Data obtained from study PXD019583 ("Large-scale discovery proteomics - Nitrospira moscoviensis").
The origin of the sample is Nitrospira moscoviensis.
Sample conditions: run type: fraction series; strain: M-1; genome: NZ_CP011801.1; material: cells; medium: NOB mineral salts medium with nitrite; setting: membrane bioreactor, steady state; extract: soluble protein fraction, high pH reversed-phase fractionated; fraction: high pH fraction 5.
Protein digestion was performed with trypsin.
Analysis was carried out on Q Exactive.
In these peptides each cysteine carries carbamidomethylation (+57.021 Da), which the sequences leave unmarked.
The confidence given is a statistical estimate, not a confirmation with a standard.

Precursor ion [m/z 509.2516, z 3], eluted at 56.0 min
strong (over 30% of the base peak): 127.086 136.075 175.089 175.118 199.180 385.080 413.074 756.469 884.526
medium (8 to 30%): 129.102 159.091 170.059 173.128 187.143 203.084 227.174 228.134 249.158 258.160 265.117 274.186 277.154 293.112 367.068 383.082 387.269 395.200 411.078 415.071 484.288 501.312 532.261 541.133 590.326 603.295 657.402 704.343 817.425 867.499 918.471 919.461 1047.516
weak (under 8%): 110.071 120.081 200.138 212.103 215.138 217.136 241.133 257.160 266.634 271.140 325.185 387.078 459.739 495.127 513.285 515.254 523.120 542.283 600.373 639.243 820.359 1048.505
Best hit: AMLYETLTAHGYR, near certain, 99%
Modifications: none | Monoisotopic mass: 1524.7395 Da | Error: -4.3 ppm | Matched intensity: 28% | Bond coverage: 9 of 12 | From protein: Response regulatory domain-containing protein (NITMOv2_3912, A0A0K2GH57) | Species: Nitrospira moscoviensis | Residues the ladder does not order: A1-M2, L3-Y4, G11-Y12
Ion assignments: 110.071 (immonium H) | 136.075 (immonium Y) | 175.089 (a2+) | 175.118 (y1+) | 203.084 (b2+) | 266.634 (y4++) | 395.200 (y3+) | 459.739 (y8++) | 515.254 (y9-H2O++) | 532.261 (y4+) | 603.295 (y5+) | 704.343 (y6+) | 817.425 (y7+) | 918.471 (y8+) | 1047.516 (y9+)